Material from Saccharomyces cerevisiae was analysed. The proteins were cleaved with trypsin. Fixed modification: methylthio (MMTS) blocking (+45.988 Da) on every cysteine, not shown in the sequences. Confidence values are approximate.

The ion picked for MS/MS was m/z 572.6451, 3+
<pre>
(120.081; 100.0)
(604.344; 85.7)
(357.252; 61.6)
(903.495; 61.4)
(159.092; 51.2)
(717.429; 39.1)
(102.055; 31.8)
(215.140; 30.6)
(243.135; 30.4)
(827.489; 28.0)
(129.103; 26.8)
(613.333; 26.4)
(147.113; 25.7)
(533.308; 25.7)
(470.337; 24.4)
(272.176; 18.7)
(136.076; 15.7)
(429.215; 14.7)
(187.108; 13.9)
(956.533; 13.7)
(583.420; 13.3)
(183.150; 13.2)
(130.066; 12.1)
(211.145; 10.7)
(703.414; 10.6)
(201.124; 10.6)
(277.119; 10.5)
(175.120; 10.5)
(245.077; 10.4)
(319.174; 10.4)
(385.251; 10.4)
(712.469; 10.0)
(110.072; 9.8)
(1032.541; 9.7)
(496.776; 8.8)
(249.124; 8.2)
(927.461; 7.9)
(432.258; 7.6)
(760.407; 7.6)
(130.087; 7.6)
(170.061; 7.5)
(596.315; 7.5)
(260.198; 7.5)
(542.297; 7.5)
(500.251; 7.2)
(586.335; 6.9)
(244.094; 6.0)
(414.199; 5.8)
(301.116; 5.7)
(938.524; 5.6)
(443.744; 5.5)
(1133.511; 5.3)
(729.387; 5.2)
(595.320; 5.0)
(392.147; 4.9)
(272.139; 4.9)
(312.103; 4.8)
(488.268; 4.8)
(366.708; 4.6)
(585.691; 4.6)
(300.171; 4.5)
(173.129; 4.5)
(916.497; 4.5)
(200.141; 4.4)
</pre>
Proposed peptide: AKNEGLFEDEILPIK [99%]
PTMs: none
Formula: C78H126N18O25
Theoretical neutral mass: 1714.9142 Da
Error: -0.4 ppm
Explained intensity: 42%
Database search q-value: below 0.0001
Taxon: Saccharomyces cerevisiae
Neutral mass: 1714.913 Da
Peaks accounted for: 120.081 imm(F), 357.252 y3, 102.055 imm(E), 827.489 y7, 129.103 y1-18, 613.333 b6, 147.113 y1, 470.337 y4, 429.215 internal KNEG, 956.533 y8, 583.420 y5, 712.469 y6, 760.407 b7, 130.087 y1-17, 596.315 b6-17, 260.198 y2, 500.251 b5, 414.199 internal NEGL, 301.116 internal NEG, 938.524 y8-18, 1133.511 b10, 595.320 b6-18, 392.147 internal FED, 200.141 b2